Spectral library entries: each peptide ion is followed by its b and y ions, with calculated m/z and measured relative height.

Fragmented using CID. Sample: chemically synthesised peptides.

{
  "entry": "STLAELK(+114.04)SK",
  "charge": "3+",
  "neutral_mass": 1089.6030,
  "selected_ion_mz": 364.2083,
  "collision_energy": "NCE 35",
  "m_z": [147.113,189.087,234.145,238.645,295.187,302.171,373.208,395.227,429.240,451.769,472.756,476.283,502.251,589.367,615.335,718.409,789.446],
  "RelativeIntensity": [2,20,33,5,10,1,2,27,4,100,2,19,26,6,4,7,1],
  "assignment": ["y1","b2","y2","y3 2+","y4 2+","b3","b4","y6 2+","b7 2+","y7 2+","b8 2+","y3","b5","y4","b6","y5","y6"]
}

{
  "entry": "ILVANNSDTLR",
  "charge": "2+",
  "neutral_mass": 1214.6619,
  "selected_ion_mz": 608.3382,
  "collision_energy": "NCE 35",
  "m_z": [175.119,227.175,288.203,296.158,326.244,389.251,397.281,410.201,445.720,495.254,504.278,511.324,551.796,591.310,625.367,705.353,712.399,819.396,827.426,890.433,928.473,989.501,1041.557,1102.585],
  "RelativeIntensity": [3,43,23,1,22,12,13,6,6,99,9,8,23,67,5,29,3,60,6,100,2,88,7,2],
  "assignment": ["y1","b2","y2","y5 2+","b3","y3","b4","y7 2+","y8 2+","y9 2+","y4","b5","y10 2+","y5","b6","y6","b7","y7","b8","y8","b9","y9","b10","y10"]
}

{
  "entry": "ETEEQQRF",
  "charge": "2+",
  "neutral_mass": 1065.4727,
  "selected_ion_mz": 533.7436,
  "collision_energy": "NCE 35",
  "m_z": [166.086,231.098,289.656,322.187,354.177,360.140,418.698,450.246,451.204,469.222,489.183,578.305,617.241,707.347,745.300,836.390,901.401],
  "RelativeIntensity": [13,3,1,61,3,3,10,100,71,5,11,28,5,15,3,7,4],
  "assignment": ["y1","b2","y4 2+","y2","y5 2+","b3","y6 2+","y3","b7 2+","y7 2+","b4","y4","b5","y5","b6","y6","b7"]
}

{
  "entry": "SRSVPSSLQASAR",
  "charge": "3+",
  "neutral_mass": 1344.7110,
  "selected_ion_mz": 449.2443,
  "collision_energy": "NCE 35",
  "m_z": [175.119,246.156,264.150,266.646,307.666,323.188,333.188,351.182,366.704,404.225,407.725,430.241,458.746,471.754,507.272,508.280,532.284,550.788,551.796,586.307,614.326,645.368,701.358,814.442],
  "RelativeIntensity": [2,6,1,13,1,9,34,6,2,61,100,10,8,49,37,20,69,10,2,2,4,3,13,8],
  "assignment": ["y1","y2","b5 2+","y5 2+","b6 2+","y6 2+","y3","b7 2+","y7 2+","y4","b8 2+","b4","y9 2+","b9 2+","b10 2+","y10 2+","y5","b11 2+","y11 2+","b12 2+","b6","y6","b7","b8"]
}